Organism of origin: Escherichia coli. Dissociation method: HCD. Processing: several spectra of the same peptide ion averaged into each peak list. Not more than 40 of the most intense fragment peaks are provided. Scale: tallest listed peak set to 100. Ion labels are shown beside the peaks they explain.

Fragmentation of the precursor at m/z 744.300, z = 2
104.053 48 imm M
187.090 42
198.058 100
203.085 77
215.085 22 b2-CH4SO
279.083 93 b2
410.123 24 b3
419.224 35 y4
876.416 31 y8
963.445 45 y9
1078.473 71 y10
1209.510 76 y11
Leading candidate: MM[+15.9949]MDSSNQQSNAK [50%] or M[+15.9949]MMDSSNQQSNAK [40%]
Same sequence; the site is what is uncertain.